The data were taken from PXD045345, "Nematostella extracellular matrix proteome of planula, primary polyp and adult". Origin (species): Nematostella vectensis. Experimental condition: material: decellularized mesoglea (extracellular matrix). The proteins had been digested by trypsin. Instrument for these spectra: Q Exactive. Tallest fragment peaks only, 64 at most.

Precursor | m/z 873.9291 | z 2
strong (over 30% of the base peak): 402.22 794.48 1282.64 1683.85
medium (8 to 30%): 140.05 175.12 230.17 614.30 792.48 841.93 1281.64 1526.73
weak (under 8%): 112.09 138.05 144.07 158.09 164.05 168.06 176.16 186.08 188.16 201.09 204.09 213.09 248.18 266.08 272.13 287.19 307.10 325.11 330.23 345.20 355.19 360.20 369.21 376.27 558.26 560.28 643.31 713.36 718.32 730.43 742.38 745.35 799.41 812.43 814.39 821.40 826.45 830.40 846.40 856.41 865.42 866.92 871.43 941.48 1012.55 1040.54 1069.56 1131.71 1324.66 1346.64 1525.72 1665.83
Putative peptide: [+229.1629]-GDPDVVEVM[+15.9949]AEANR, firm, 99%
Mods: a TMT 6/10/11-plex tag on the N-terminus and oxidation on M9
Elemental formula: C69[13C]4H120N19[15N]O27S
Explained intensity: 37%
Bonds covered: 10 of 13
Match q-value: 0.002
From protein: VWFA domain-containing protein (NEMVEDRAFT_v1g207953, A7S7E3)
Protein positions: 6168-6181
Precursor neutral mass: 1745.844 Da
Order not shown by the fragments: P3-D4, A10-E11, A12-N13
Assignments:
175.12 → y1
360.20 → y3
560.28 → y5
287.19 → b1
402.22 → b2
614.30 → b4
713.36 → b5
812.43 → b6
941.48 → b7
1040.54 → b8
158.09 → y1-NH3
272.13 → y2-NH3
643.31 → y6-CH4SO
742.38 → y7-CH4SO
871.43 → y8-CH4SO
1069.56 → y10-CH4SO
1281.64 → y12-CH4SO
1012.55 → a8
841.93 → p-CH4SO²⁺
865.42 → p-NH3²⁺
112.09 → imm(R-NH3)
230.17 → intact tag